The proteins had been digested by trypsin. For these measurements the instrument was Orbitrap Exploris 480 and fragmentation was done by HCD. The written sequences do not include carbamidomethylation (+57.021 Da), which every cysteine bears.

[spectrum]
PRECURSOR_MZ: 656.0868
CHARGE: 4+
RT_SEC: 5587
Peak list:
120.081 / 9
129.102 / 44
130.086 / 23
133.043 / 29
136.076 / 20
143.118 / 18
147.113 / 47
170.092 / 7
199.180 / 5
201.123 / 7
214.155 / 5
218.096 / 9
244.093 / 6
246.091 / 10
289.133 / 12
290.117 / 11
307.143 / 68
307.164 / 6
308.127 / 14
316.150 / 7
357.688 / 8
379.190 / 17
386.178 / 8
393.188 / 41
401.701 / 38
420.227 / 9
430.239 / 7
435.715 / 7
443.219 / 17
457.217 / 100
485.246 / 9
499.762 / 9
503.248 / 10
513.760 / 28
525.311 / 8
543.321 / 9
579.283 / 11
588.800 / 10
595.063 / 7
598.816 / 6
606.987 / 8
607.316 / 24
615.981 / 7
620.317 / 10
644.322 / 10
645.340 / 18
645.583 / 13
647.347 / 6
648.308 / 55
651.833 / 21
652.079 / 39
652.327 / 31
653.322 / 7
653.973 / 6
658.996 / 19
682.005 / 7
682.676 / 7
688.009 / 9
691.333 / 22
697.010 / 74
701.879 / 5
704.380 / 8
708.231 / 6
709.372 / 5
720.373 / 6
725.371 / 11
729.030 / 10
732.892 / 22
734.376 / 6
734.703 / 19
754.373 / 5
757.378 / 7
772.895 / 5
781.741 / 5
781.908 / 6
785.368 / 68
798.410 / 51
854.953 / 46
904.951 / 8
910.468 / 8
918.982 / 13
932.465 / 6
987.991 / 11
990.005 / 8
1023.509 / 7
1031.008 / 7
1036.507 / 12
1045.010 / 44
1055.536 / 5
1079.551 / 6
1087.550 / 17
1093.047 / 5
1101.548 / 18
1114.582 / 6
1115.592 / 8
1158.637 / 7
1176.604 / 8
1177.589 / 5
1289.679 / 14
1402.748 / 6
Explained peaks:
b(7)(2+)	457.217
b(17)(3+)	697.010
y(2)	307.143
b(6)	785.368
b(5)	648.308
y(13)(2+)	798.410
y(1)	147.113
y(14)(2+)	854.953
y(1)-18	129.102
b(17)(2+)	1045.010
b(6)(2+)	393.188
precursor-17(4+) isotope	652.079
precursor-17(4+) 2nd isotope	652.327
imm(C(cam))	133.043
b(8)(2+)	513.760
y(1)-17	130.086
y(12)(2+)	732.892
precursor-17(4+)	651.833
imm(Y)	136.076
b(18)(3+)	734.703
b(16)(3+)	658.996
b(18)(2+)	1101.548
y(15)(2+)	918.982
y(2)-18	289.133
b(16)(2+)	987.991
b(9)(2+)	579.283
y(2)-17	290.117
b(12)(3+)	503.248
a(5)	620.317
y(3)	420.227
b(4)	485.246
y(9) isotope	1115.592
y(15)-17(2+)	910.468
b(3)	386.178
y(11)(2+)	704.380
a(6)	757.378
b(15)(3+)	615.981
y(9)	1114.582
y(19)(4+)	598.816
int(EN)	244.093
b(18)-17(2+)	1093.047
b(12)(2+)	754.373
Ranked matches:
  [Carbamyl]-ADRVYHQLMGHRPQLENLLCK: 75%